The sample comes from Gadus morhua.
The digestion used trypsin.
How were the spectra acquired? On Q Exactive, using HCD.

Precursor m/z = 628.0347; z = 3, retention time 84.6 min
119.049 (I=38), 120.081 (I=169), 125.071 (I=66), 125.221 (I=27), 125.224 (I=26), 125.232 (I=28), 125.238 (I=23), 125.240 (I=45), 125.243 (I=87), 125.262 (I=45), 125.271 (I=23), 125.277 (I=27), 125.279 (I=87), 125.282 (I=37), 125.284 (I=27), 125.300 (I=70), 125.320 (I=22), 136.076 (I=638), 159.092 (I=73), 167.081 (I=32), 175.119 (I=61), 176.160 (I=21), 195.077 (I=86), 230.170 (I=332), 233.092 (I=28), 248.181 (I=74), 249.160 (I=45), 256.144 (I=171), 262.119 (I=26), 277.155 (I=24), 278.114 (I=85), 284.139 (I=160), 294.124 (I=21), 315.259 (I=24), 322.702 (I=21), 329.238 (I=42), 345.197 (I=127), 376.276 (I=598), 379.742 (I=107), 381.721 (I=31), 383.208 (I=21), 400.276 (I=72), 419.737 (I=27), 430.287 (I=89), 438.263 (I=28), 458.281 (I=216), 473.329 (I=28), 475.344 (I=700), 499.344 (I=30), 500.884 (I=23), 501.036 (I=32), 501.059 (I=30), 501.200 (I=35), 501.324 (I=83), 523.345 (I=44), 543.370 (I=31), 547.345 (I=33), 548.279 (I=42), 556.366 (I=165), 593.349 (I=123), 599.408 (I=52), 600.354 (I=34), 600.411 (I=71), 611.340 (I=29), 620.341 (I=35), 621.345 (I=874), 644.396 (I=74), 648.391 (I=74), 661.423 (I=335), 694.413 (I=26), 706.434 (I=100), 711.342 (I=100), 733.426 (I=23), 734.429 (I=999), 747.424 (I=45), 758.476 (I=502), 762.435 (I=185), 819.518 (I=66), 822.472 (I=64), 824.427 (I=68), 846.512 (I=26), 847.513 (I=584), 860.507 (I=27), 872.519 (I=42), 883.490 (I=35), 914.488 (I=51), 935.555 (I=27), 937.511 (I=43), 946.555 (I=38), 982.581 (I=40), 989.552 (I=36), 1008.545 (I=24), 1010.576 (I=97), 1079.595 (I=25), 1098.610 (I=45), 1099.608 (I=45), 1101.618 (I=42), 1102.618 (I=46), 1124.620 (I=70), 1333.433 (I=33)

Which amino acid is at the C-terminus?
Lysine, symbol K.

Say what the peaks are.
mz,ion
376.276,y1 +K[+229.1629]
475.344,y2 +V
661.423,y3 +W
758.476,y4 +P
379.742,y4^2
872.519,y5 +N
345.197,b1 +[+229.1629]-D
458.281,b2 +L
621.345,b3 +Y
734.429,b4 +I
847.513,b5 +L
1010.576,b6 +Y
1124.620,b7 +N
644.396,y3-NH3
322.702,y3-NH3^2
430.287,a2
593.349,a3
706.434,a4
819.518,a5
982.581,a6
249.160,int LY-CO
256.144,int PW-CO
277.155,int LY
278.114,int YN
284.139,int PW
383.208,int PWV
136.076,imm. Y
159.092,imm. W
230.170,whole tag

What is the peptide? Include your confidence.
1. [+229.1629]-DLYILYNPWVK[+229.1629] [high]

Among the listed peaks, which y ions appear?
y1, y2, y3, y4 and y5.